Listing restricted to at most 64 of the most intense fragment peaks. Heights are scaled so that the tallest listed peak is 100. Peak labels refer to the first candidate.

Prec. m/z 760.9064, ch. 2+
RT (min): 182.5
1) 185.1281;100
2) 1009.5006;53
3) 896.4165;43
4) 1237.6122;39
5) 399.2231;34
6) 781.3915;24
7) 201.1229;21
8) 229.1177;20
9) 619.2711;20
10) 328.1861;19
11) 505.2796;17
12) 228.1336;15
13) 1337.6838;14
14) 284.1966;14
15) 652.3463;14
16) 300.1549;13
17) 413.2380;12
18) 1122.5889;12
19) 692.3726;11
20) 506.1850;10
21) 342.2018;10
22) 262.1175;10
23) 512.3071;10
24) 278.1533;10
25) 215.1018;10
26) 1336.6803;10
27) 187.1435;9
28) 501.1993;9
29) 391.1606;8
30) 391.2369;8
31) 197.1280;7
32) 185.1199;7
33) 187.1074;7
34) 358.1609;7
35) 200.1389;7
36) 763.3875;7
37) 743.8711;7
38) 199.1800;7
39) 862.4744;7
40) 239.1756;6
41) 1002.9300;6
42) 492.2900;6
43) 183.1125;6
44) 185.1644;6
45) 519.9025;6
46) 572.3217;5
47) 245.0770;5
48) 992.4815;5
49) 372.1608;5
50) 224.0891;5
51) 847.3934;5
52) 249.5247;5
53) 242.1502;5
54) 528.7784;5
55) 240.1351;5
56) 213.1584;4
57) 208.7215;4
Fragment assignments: [(278.1533, "y2 +MK"), (391.2369, "y3 +L"), (505.2796, "y4 +N"), (652.3463, "y5 +F"), (781.3915, "y6 +E"), (896.4165, "y7 +D"), (1009.5006, "y8 +I"), (1122.5889, "y9 +I"), (1237.6122, "y10 +D"), (1336.6803, "y11 +V"), (185.1281, "b2 +AL"), (284.1966, "b3 +V"), (399.2231, "b4 +D"), (512.3071, "b5 +I"), (992.4815, "y8-NH3"), (185.1644, "internal-LV-CO"), (187.1074, "internal-VD-CO"), (200.1389, "internal-NL-CO"), (201.1229, "internal-DI-CO"), (213.1584, "internal-LV"), (215.1018, "internal-VD"), (228.1336, "internal-NL"), (229.1177, "internal-DI"), (245.0770, "internal-DE"), (262.1175, "internal-FN"), (328.1861, "internal-LVD"), (342.2018, "internal-DII"), (358.1609, "internal-IDE"), (391.1606, "internal-EFN"), (506.1850, "internal-DEFN"), (1337.6838, "y11 M+1")]
ID: ALVDIIDEFNLMK, probability 99%
Mods: none
Calculated mass: 1519.7956 Da
Error: +1.7 ppm
Intensity explained: 75%
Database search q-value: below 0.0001
Source protein: Biopolymer transporter ExbD (CT1584, Q8KC42)
Location: 140-152
Species: Chlorobaculum tepidum
Order not fixed by the main ion series: A1-L2, M12-K13

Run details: The biological material was derived from Chlorobaculum tepidum TLS. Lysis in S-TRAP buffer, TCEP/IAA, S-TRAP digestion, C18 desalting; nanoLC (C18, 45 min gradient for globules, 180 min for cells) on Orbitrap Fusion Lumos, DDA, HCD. Sample details: material: whole cell lysate; time: 20 hours post incubation. Proteins were digested with trypsin. Fragmentation used: HCD.